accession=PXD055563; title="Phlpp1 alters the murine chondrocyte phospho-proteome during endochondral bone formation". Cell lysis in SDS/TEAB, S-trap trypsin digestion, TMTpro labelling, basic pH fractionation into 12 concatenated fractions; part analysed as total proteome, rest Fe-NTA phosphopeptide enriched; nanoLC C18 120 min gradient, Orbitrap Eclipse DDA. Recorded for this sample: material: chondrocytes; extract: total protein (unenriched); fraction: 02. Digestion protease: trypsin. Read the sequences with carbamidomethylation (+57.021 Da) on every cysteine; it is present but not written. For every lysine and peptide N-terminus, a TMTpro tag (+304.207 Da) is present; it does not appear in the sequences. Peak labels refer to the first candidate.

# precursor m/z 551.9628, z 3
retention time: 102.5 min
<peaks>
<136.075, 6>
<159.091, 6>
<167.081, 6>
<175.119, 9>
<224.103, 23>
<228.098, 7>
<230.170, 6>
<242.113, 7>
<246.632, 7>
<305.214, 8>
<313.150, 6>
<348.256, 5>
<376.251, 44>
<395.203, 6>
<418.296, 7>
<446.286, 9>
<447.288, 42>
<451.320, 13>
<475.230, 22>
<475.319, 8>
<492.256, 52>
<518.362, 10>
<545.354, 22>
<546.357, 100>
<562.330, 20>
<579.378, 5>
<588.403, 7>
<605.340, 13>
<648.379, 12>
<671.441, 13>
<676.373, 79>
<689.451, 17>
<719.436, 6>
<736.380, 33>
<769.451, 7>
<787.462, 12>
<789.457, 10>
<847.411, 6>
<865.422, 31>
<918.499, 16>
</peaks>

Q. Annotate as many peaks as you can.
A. 175.119 y1; 395.203 y3; 492.256 y4; 246.632 y4 2+; 605.340 y5; 736.380 y6; 865.422 y7; 376.251 b1; 562.330 b2; 676.373 b3; 789.457 b4; 918.499 b5; 475.230 y4-NH3; 847.411 y7-H2O; 348.256 a1; 648.379 a3; 136.075 immonium Y; 159.091 immonium W; 305.214 whole tag

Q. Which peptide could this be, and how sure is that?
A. AWNIEMLPGYR
Assignment confidence: very high, 99%